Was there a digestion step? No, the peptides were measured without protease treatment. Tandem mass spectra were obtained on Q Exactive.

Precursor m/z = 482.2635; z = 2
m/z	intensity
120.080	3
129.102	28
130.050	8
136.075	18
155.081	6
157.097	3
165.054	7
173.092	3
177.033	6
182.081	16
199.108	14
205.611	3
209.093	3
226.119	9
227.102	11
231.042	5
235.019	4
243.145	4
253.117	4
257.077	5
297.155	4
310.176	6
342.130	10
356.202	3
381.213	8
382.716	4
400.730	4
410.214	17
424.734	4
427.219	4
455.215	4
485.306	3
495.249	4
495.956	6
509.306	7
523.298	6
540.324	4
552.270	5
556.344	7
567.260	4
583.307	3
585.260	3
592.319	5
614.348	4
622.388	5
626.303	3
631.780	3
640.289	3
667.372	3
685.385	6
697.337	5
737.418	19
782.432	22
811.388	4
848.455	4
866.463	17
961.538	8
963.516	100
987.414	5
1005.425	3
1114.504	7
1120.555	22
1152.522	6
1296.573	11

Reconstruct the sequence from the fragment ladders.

Precursor neutral mass is 962.512 Da (m/z 482.2635, charge state 2+).

y ions: C-terminus first, starting mass water plus a proton (19.018):
y1 182.081: +163.063 = Y
y2 253.117: +71.036 = A
y3 381.213: +128.096 = K
y4 509.306: +128.093 = K
y5 622.388: +113.082 = L/I
y6 737.418: +115.030 = D
y7 866.463: +129.045 = E
End of the y ladder to MH+: 97.06 = P

b-ion series, N-terminus onward, starting at 1.007 (a proton):
b2 227.102: +226.095 = a gap that fits E + P (order open)
b3 342.130: +115.028 = D
b4 455.215: +113.085 = L/I
b5 583.307: +128.092 = K
b7 782.432: +199.125 = a gap that fits A + K (order open)
Delta mass, final b ion to full peptide (MH+ minus water): 163.08 = Y

The peptide assignment is PEDIKKAY, for which the calculated mass is 962.507 Da. The ladders do not distinguish L from I.

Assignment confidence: secure, 99%
Fragment annotation: {"963.52": "precursor", "782.43": "b7", "737.42": "y6", "136.08": "imm(Y)", "866.46": "y7", "182.08": "y1", "199.11": "a2", "227.10": "b2", "342.13": "b3", "381.21": "y3", "509.31": "y4", "622.39": "y5", "253.12": "y2", "848.46": "y7-H2O", "455.22": "b4", "427.22": "a4", "382.72": "b7-H2O^2", "424.73": "y7-H2O^2", "356.20": "b6^2", "583.31": "b5", "485.31": "internal-DIKK", "209.09": "b2-H2O"}